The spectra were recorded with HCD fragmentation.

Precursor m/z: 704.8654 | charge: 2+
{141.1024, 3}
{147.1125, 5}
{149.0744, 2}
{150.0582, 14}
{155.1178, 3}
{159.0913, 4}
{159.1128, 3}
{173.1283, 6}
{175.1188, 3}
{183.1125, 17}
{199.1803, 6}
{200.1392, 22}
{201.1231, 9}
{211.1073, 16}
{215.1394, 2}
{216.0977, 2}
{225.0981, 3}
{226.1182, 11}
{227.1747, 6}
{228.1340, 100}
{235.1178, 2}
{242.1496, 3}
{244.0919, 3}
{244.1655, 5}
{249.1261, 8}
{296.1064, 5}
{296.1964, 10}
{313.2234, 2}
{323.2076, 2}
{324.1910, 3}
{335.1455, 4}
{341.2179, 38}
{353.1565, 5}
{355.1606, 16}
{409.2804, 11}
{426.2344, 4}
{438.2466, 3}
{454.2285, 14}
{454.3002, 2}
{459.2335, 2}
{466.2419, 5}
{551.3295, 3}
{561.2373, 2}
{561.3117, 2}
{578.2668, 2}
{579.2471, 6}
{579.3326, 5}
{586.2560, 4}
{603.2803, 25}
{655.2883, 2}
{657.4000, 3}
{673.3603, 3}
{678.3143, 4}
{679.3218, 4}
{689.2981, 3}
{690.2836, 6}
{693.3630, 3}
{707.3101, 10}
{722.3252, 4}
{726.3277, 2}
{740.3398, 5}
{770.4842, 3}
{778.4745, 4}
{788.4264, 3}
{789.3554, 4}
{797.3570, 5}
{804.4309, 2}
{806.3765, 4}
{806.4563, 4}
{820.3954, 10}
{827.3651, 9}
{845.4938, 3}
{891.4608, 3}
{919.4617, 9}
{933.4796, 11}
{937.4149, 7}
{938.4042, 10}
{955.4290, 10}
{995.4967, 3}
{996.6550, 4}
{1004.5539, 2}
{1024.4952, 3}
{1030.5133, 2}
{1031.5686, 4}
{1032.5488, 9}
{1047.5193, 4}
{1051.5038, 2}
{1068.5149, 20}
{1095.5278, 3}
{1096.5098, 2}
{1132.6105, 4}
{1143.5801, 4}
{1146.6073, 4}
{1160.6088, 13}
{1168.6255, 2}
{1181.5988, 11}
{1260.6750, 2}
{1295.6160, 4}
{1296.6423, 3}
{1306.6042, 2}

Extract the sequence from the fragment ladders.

The precursor is at m/z 704.8654, its charge is 2+, and its neutral mass is 1407.716 Da.

y fragments, read from the C-terminus, starting with one water and one proton (19.018):
y1 150.0582: +131.0404 = M
y2 249.1261: +99.0679 = V
y 603.2803: +354.1542 = an unread stretch
y 740.3398: +137.0595 = H
y 827.3651: +87.0253 = S
y 955.4290: +128.0639 = Q
y 1068.5149: +113.0859 = L/I
y 1181.5988: +113.0839 = L/I
Taking the last y ion from MH+ leaves 227.12 = a gap that fits A + R, or L/I + N, or Q + V (order open)

With a proton (1.007) as the starting point, the b ladder from the N-terminus reads:
b2 228.1340: +227.1267 = a gap that fits A + R, or L/I + N, or Q + V (order open)
b3 341.2179: +113.0839 = L/I
b4 454.3002: +113.0823 = L/I
b 806.4563: +352.1561 = an unread stretch
b 1031.5686: +225.1123 = a gap that fits P + Q (order open)
b 1160.6088: +129.0402 = E
Mass difference, last b ion to MH+ minus H2O: 230.10 = a gap that fits E + T, or M + V (order open)

That gives [227.1267]LLQSH[225.1123]EVM; these steps do not settle the rest. L stands for leucine or isoleucine, which have the same mass.

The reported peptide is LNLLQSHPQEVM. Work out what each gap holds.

227.1267 Da is LN, whose residues add up to 227.127.
225.1123 Da is PQ, whose residues add up to 225.111.
Its calculated mass is 1407.718 Da, and the precursor gives 1407.716.

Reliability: secure, 99%
Identified fragments: 150.0582 y1; 199.1803 internal-LL-CO; 200.1392 a2; 211.1073 b2-NH3; 216.0977 internal-QS; 225.0981 internal-SH; 226.1182 internal-PQ; 227.1747 internal-LL; 228.1340 b2; 235.1178 internal-HP; 242.1496 internal-LQ; 249.1261 y2; 313.2234 a3; 323.2076 b3-H2O; 324.1910 b3-NH3; 335.1455 internal-QSH-H2O; 341.2179 b3; 353.1565 internal-QSH; 355.1606 internal-PQE; 454.2285 internal-PQEV; 454.3002 b4; 466.2419 internal-LQSH; 586.2560 y5-NH3; 603.2803 y5; 722.3252 y6-H2O; 740.3398 y6; 806.4563 b7; 827.3651 y7; 937.4149 y8-H2O; 938.4042 y8-NH3; 955.4290 y8; 1031.5686 b9; 1068.5149 y9; 1132.6105 a10; 1143.5801 b10-NH3; 1160.6088 b10; 1181.5988 y10